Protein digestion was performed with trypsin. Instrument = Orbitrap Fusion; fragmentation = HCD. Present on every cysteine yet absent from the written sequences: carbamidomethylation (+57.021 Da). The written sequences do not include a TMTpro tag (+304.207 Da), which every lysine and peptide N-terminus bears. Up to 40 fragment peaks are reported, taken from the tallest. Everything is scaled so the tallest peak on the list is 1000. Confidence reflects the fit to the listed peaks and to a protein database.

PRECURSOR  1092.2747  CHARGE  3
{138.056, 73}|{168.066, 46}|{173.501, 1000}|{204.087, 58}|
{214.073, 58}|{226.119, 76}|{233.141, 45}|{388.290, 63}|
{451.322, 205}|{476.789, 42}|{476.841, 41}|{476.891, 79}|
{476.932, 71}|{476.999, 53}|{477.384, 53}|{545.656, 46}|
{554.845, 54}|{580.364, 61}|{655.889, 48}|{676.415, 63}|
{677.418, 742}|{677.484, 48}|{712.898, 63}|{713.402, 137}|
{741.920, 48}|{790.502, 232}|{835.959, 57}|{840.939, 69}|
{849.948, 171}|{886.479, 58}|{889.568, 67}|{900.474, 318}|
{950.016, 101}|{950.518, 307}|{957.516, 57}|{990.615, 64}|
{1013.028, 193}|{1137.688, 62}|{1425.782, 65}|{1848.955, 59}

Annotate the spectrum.
- 451.32: y(1) +K
- 580.36: y(2) +E
- 677.42: y(3) +P
- 790.50: y(4) +L
- 889.57: y(5) +V
- 990.62: y(6) +T
- 1137.69: y(7) +F
- 554.85: b(4)²⁺
- 655.89: b(6)²⁺ +AM
- 1425.78: b(7) +D
- 713.40: b(7)²⁺
- 741.92: b(8)²⁺ +G
- 849.95: b(10)²⁺ +SE
- 900.47: b(11)²⁺ +T
- 1013.03: b(13)²⁺ +PQ
- 840.94: b(10)-H2O²⁺
- 226.12: PQ internal

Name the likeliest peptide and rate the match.
  KIEEAMDGSETPQLFTVLPEK (confidence 0.99)

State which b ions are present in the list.
b4, b6, b7, b8, b10, b11 and b13.